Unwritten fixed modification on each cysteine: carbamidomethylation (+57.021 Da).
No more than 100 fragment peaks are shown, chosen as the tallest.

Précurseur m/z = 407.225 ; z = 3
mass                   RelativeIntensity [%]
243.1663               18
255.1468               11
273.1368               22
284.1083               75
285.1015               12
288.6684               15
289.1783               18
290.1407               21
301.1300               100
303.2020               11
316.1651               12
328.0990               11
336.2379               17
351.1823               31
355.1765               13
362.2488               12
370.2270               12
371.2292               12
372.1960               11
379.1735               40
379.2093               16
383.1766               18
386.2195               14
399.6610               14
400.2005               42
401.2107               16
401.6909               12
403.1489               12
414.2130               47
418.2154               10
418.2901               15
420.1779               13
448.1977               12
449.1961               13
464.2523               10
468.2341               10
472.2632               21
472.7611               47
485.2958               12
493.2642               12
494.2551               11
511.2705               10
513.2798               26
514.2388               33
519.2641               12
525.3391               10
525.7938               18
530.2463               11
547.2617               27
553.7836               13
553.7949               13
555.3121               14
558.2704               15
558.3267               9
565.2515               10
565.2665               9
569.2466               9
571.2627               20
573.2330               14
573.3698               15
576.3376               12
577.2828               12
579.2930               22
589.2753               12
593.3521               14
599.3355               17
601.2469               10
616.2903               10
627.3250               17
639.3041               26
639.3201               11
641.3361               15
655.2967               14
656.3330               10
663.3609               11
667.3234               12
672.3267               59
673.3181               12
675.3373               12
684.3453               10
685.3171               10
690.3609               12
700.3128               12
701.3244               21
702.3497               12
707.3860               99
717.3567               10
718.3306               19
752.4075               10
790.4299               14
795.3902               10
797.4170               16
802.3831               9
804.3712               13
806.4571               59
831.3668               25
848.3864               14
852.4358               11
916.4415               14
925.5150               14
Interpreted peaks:
y4	593.3521
y5 +N	707.3860
y6 +V	806.4571
y7(2+) +H	472.2632
y8(2+) +Y	553.7949
b3 +IYH	414.2130
b4 +V	513.2798
b5 +N	627.3250
y2-NH3	243.1663
y4-NH3(2+)	288.6684
y5-NH3	690.3609
b6-H2O	795.3902
a3	386.2195
Matches: {"IYHVNWFLK": 0.98}
Bonds covered: 5 of 8; Order taken from the database: W6-K9

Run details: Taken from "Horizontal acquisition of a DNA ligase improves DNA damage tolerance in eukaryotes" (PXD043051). Sample from Adineta vaga. Recorded for this sample: material: whole animal soluble protein extract. Digestion enzyme: trypsin. Analysis was carried out on timsTOF Pro.